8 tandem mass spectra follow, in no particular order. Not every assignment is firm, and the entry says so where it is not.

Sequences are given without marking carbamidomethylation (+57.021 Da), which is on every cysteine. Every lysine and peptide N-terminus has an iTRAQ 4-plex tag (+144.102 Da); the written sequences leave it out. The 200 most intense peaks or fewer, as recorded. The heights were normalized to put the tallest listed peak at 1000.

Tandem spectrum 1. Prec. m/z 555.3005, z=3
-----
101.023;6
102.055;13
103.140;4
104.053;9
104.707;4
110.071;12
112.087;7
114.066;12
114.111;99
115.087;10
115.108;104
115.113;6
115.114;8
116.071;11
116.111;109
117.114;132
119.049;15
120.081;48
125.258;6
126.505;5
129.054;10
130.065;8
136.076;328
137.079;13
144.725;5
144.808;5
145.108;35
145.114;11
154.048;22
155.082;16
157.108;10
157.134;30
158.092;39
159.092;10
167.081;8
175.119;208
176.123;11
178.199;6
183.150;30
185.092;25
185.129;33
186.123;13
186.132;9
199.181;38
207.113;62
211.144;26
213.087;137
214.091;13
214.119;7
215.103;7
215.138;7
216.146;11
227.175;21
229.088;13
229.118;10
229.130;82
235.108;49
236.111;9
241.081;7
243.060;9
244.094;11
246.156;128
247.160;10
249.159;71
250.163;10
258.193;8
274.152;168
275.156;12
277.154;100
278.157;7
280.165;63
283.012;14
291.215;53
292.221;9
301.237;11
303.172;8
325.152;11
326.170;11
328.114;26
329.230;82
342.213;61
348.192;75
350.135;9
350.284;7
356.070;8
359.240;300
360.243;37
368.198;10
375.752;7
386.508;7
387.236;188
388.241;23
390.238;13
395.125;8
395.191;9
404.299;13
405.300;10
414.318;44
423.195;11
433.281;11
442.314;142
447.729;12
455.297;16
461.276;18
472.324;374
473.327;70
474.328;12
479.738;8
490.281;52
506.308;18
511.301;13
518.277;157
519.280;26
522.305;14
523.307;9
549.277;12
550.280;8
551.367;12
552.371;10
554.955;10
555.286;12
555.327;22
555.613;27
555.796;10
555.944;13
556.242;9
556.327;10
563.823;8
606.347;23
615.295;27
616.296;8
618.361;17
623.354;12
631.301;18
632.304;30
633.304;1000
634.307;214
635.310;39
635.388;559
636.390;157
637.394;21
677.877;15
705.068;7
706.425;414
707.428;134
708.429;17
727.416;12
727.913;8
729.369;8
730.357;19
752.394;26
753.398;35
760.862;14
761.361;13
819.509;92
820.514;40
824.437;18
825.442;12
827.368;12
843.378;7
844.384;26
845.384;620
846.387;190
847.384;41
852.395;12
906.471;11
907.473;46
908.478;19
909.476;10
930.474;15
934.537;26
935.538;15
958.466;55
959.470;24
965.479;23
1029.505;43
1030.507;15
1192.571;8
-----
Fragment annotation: no assignments
Peptide: none found

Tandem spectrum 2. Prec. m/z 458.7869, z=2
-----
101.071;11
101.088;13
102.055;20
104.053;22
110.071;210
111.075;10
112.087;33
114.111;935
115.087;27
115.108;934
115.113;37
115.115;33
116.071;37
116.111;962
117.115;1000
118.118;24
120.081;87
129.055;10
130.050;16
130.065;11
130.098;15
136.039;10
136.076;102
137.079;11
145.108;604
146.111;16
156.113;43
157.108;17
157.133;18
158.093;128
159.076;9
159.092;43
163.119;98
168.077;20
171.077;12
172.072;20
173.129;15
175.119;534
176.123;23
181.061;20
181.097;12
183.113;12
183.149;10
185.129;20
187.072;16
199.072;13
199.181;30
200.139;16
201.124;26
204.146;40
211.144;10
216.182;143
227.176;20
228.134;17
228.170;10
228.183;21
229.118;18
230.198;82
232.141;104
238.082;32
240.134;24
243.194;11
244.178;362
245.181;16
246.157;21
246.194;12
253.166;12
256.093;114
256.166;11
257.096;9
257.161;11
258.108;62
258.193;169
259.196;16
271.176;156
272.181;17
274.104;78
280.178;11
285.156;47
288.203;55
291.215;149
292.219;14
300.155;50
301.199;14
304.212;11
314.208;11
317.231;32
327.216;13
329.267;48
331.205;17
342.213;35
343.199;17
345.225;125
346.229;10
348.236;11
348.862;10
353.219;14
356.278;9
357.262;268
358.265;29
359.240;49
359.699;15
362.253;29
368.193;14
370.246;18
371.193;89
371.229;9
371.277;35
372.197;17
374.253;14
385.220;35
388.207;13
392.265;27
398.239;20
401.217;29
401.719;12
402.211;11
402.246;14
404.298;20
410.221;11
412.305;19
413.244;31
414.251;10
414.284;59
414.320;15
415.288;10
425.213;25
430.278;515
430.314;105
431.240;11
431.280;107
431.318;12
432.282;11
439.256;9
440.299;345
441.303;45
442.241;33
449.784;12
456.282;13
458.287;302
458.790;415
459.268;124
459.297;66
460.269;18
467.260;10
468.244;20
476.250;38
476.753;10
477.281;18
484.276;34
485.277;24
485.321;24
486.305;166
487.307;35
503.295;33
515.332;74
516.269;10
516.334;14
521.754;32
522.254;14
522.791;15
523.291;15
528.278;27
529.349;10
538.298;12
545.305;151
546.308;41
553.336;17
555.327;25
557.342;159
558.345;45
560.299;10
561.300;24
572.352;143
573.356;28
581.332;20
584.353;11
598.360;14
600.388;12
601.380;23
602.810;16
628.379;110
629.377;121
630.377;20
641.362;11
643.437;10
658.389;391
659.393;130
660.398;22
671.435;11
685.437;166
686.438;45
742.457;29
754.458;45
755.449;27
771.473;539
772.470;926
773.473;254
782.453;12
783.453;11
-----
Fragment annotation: y1 = 175.119 | y2 = 288.203 | y3 = 359.240 | y4 = 430.278 | y6 = 572.352 | b1 = 258.193 | b2 = 345.225 | b6 = 629.377 | b7 = 742.457 | y1-H2O = 157.108 | y1-NH3 = 158.093 | y2-NH3 = 271.176 | y3-NH3 = 342.213 | y6-NH3 = 555.327 | b2-H2O = 327.216 | a1 = 230.198 | a2 = 317.231 | a6 = 601.380 | precursor-H2O^2+ = 449.784 | precursor^2+ = 458.790 | internal-AAL = 256.166 | internal-AAAA = 285.156 | immonium R-NH3 = 112.087 | cleaved tag = 145.108 | tag reporter = 114.111 | tag reporter = 115.108 | tag reporter = 115.113 | tag reporter = 115.115 | tag reporter = 116.111 | tag reporter = 117.115 | tag reporter isotope = 118.118 | cleaved tag isotope = 146.111 | y1 isotope = 176.123 | b1 isotope = 259.196 | y2-NH3 isotope = 272.181 | b2 isotope = 346.229 | y4 isotope = 431.280 | y4 2nd isotope = 432.282 | y6 isotope = 573.356 | b6 isotope = 630.377
Peptide: ISAAAALR
Match confidence: 0.80

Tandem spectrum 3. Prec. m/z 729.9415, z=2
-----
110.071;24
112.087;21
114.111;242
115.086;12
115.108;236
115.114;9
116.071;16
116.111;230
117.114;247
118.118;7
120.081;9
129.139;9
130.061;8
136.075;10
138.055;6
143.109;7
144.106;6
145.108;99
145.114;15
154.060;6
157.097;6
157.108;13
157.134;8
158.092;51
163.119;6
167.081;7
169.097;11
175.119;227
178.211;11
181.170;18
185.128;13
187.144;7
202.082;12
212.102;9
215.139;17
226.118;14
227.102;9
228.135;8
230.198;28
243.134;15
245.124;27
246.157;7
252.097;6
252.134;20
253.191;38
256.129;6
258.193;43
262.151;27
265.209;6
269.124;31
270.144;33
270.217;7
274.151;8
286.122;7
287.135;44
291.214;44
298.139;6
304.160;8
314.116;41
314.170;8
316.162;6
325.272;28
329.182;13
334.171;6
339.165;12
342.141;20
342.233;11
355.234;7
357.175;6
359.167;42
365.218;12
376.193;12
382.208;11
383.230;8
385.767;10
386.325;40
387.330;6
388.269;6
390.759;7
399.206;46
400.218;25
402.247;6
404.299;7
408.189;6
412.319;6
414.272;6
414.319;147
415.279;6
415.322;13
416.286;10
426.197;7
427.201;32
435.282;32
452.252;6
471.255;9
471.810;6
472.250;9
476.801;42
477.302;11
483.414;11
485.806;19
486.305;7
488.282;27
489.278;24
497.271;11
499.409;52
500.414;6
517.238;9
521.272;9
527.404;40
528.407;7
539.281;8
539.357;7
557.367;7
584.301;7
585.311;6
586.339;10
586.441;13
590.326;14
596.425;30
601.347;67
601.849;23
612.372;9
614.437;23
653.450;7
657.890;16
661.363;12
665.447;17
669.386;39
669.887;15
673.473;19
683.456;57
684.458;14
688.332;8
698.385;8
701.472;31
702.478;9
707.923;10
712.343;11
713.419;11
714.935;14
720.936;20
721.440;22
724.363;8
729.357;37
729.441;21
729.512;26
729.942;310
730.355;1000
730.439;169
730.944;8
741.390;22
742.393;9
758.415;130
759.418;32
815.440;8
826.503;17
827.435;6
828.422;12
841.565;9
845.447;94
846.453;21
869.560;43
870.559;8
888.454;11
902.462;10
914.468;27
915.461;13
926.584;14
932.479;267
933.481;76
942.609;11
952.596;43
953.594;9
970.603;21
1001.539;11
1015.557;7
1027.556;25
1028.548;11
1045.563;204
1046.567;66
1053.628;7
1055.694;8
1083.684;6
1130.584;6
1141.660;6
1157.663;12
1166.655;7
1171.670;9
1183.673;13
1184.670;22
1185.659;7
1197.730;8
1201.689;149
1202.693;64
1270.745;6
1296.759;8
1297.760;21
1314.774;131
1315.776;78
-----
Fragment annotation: no assignments
Peptide: unidentified

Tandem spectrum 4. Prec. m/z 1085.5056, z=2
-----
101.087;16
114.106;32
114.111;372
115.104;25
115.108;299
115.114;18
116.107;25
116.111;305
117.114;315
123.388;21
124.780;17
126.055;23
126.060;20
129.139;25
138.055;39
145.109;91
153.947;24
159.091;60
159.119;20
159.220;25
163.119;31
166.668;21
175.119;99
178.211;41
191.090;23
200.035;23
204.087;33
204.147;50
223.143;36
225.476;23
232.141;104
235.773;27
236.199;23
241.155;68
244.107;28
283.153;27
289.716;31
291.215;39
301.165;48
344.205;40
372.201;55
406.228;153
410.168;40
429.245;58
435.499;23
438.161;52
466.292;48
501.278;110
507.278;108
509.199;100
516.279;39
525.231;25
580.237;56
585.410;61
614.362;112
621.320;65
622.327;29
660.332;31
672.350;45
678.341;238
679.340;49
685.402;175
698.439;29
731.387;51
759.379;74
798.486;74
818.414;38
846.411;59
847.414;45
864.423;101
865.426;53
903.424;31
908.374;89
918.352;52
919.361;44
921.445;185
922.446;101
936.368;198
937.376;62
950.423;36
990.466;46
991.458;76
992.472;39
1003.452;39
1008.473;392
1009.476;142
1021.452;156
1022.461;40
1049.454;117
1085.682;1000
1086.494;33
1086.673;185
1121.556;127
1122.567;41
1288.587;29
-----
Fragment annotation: no assignments
Peptide: not identified

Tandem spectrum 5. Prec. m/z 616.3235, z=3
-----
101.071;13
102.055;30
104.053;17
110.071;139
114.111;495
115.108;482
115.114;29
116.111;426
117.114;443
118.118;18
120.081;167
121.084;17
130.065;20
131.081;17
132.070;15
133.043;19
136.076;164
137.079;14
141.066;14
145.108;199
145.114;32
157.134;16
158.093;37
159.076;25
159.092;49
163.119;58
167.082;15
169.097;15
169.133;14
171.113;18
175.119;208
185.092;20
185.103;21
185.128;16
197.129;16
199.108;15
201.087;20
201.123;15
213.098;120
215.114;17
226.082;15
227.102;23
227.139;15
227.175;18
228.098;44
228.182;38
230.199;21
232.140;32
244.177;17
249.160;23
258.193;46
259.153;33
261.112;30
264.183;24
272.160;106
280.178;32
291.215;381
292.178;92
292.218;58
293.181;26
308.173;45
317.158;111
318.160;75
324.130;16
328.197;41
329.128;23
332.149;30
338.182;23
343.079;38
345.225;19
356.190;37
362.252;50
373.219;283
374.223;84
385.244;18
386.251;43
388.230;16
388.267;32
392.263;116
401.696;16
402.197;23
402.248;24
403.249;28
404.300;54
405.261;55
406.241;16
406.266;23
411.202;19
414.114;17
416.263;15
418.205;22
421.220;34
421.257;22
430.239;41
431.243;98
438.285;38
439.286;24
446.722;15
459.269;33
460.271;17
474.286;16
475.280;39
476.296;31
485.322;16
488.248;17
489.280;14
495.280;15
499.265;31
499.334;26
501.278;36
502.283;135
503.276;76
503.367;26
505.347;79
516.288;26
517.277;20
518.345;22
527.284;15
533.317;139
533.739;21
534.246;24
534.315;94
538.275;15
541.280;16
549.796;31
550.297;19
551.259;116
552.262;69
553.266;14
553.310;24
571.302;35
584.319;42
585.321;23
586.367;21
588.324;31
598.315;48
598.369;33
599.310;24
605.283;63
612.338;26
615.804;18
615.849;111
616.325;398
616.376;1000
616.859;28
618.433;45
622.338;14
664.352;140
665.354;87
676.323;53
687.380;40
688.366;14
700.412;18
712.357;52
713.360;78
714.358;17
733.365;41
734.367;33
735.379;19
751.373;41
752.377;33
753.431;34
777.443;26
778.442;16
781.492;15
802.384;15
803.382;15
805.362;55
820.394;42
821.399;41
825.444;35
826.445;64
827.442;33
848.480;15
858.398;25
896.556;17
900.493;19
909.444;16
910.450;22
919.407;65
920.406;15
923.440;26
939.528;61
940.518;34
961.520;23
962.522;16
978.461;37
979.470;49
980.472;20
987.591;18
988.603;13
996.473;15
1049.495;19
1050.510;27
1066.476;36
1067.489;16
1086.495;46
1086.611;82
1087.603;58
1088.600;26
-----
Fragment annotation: y1 = 291.215 | y2 = 392.263 | y3 = 505.347 | y4 = 618.433 | y5 = 781.492 | b3 = 534.246 | b4 = 605.283 | b5 = 676.323 | b6 = 805.362 | b7 = 919.407 | b8 = 1066.476 | precursor^3+ = 616.325 | immonium Q = 101.071 | immonium E = 102.055 | immonium F = 120.081 | immonium C(cam) = 133.043 | immonium Y = 136.076 | cleaved tag = 145.108 | tag reporter = 114.111 | tag reporter = 115.108 | tag reporter = 115.114 | tag reporter = 116.111 | tag reporter = 117.114 | tag reporter isotope = 118.118 | immonium F isotope = 121.084 | immonium Y isotope = 137.079 | y1 isotope = 292.218 | b7 isotope = 920.406
Peptide: QTCAAENFYILTK
Match confidence: 0.99
Mass error: -2.8 ppm
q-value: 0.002

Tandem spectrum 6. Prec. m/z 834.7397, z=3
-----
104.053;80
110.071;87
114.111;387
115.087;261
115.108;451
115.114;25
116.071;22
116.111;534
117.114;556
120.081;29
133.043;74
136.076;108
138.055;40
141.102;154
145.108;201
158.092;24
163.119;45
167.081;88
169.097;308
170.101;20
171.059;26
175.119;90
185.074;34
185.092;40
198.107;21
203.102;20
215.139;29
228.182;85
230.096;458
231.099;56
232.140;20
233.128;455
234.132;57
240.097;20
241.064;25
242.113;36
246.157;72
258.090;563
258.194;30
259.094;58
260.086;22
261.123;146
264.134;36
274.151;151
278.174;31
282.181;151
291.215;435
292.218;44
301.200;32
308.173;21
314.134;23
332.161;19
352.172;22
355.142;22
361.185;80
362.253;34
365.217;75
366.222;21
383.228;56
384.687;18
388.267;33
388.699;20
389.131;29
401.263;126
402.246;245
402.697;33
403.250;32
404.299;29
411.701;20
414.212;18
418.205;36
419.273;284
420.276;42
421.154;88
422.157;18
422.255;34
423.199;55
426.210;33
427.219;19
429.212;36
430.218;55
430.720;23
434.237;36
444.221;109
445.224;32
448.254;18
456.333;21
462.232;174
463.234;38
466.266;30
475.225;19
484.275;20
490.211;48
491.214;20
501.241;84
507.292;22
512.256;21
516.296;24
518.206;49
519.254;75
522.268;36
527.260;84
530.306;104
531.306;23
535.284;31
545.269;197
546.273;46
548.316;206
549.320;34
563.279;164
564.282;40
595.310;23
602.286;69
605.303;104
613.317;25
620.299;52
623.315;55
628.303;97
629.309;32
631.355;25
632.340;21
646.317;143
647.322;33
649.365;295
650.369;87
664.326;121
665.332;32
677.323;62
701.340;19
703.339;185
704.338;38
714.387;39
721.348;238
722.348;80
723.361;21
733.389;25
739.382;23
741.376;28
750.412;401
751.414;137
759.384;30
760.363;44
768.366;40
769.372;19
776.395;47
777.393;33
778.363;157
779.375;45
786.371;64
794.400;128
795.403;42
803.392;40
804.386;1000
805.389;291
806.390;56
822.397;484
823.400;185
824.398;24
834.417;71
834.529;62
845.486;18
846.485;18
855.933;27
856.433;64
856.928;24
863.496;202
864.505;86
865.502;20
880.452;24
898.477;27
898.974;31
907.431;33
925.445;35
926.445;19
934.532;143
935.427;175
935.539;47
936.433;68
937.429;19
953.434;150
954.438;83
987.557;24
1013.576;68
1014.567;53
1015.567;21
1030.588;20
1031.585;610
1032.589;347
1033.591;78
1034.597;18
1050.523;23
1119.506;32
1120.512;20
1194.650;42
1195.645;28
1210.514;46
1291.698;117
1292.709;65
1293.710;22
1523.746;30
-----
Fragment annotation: no assignments
Peptide: none found

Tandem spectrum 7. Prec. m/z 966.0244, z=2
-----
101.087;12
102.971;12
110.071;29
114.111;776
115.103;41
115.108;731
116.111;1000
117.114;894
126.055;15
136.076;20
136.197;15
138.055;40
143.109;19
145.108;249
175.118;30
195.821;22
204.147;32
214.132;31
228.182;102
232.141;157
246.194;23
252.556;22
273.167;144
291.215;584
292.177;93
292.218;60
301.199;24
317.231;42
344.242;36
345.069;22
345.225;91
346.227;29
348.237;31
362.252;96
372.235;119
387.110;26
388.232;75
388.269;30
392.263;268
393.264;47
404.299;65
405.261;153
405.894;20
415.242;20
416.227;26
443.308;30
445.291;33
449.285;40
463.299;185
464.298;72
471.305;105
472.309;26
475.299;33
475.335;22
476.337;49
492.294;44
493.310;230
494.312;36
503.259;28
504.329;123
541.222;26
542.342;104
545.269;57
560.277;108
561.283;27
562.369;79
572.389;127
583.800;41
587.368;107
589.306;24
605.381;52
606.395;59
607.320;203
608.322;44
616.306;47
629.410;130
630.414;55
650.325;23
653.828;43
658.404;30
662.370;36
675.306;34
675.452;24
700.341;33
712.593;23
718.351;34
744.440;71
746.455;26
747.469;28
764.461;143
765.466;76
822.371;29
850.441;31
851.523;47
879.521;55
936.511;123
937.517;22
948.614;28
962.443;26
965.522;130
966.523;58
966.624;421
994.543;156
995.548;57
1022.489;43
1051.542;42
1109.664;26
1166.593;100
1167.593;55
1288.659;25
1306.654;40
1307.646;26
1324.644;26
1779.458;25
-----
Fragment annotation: no assignments
Peptide: no peptide assigned

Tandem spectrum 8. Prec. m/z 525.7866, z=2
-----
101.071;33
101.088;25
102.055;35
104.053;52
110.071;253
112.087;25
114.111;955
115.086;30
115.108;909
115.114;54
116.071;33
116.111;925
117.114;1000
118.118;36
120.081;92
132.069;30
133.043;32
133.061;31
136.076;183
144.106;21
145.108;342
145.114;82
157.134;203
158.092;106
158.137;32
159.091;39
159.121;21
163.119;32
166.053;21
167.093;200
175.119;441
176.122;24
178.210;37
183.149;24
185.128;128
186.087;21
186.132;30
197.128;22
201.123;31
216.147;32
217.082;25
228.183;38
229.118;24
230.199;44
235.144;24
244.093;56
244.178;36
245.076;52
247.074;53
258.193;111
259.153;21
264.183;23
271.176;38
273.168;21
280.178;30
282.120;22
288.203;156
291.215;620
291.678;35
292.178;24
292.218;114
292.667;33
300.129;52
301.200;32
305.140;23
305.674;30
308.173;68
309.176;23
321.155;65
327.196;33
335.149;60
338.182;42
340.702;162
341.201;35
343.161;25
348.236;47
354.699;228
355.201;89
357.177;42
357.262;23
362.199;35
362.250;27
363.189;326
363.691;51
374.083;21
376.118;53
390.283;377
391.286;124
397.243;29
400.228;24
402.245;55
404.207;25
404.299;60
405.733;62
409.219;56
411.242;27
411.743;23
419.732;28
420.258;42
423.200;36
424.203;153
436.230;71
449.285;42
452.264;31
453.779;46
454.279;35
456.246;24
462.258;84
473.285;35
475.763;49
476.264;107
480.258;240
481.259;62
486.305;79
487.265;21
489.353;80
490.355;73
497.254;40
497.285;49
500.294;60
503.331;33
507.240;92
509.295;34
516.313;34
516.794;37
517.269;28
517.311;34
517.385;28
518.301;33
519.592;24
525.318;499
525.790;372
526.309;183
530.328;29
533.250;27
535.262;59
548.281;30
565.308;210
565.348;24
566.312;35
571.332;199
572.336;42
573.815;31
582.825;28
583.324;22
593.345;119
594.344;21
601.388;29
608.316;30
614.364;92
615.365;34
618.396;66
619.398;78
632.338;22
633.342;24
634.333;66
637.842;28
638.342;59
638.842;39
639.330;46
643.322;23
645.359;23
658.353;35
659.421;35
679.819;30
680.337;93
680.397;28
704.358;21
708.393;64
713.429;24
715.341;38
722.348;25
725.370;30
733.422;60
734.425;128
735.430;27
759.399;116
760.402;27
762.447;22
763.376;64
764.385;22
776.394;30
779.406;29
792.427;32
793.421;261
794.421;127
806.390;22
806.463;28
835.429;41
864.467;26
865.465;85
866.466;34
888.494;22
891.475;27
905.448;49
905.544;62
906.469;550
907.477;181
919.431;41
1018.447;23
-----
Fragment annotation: y1 = 175.119 | y2 = 288.203 | y4 = 516.313 | y5 = 645.359 | y7 = 759.399 | b4 = 535.262 | b5 = 634.333 | b6 = 763.376 | y1-NH3 = 158.092 | y2-NH3 = 271.176 | a1 = 264.183 | precursor-NH3^2+ = 517.269 | precursor^2+ = 525.790 | immonium E = 102.055 | immonium R-NH3 = 112.087 | immonium F = 120.081 | cleaved tag = 145.108 | tag reporter = 114.111 | tag reporter = 115.108 | tag reporter = 115.114 | tag reporter = 116.111 | tag reporter = 117.114 | tag reporter isotope = 118.118 | y1 isotope = 176.122 | y7 isotope = 760.402 | b6 isotope = 764.385
Peptide: FGGEVELR
Match confidence: 0.70

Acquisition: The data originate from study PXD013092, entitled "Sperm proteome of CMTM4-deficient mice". Sample origin: Mus musculus. Experimental condition: material: sperm; itraq mix: Cmtm4 knockout and wild type. Digestion: trypsin. Tandem mass spectra were obtained on Q Exactive.